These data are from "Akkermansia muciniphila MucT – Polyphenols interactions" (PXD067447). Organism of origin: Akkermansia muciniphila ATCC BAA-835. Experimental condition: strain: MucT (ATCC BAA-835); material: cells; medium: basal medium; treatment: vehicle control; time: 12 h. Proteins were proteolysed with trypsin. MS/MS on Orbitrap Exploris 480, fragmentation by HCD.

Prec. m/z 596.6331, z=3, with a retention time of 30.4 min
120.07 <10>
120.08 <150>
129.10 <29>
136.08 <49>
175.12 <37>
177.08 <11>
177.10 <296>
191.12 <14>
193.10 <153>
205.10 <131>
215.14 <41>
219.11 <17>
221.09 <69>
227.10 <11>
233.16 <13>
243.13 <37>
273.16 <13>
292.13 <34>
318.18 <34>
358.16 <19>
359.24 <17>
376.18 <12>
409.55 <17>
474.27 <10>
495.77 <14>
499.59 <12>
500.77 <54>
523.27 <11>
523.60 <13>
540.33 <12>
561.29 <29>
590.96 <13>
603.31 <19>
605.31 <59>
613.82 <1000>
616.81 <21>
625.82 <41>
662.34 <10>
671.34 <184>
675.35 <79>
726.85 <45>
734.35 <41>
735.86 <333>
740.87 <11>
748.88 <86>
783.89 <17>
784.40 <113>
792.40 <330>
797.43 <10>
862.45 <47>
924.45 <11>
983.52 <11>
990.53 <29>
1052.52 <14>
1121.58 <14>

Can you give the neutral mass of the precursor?
1786.877 Da, the result of (m/z minus 1.00728) times 3.

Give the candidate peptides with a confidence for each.
* GYAFVEMKKMEDAIR (0.99)

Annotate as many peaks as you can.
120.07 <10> [unassigned]
120.08 <150> [F immonium]
129.10 <29> [unassigned]
136.08 <49> [Y immonium]
175.12 <37> [y1]
177.08 <11> [unassigned]
177.10 <296> [unassigned]
191.12 <14> [unassigned]
193.10 <153> [a2]
205.10 <131> [unassigned]
215.14 <41> [unassigned]
219.11 <17> [unassigned]
221.09 <69> [b2]
227.10 <11> [unassigned]
233.16 <13> [unassigned]
243.13 <37> [unassigned]
273.16 <13> [unassigned]
292.13 <34> [b3]
318.18 <34> [int AFV]
358.16 <19> [unassigned]
359.24 <17> [y3]
376.18 <12> [unassigned]
409.55 <17> [unassigned]
474.27 <10> [y4]
495.77 <14> [y8(2+)]
499.59 <12> [y12(3+)]
500.77 <54> [unassigned]
523.27 <11> [y13(3+)]
523.60 <13> [y13(3+) isotope]
540.33 <12> [unassigned]
561.29 <29> [y9(2+)]
590.96 <13> [unassigned]
603.31 <19> [y5]
605.31 <59> [unassigned]
613.82 <1000> [unassigned]
616.81 <21> [y10-18(2+)]
625.82 <41> [y10(2+)]
662.34 <10> [unassigned]
671.34 <184> [unassigned]
675.35 <79> [y11(2+)]
726.85 <45> [unassigned]
734.35 <41> [y6]
735.86 <333> [unassigned]
740.87 <11> [unassigned]
748.88 <86> [y12(2+)]
783.89 <17> [unassigned]
784.40 <113> [y13(2+)]
792.40 <330> [unassigned]
797.43 <10> [unassigned]
862.45 <47> [y7]
924.45 <11> [unassigned]
983.52 <11> [unassigned]
990.53 <29> [unassigned]
1052.52 <14> [unassigned]
1121.58 <14> [y9]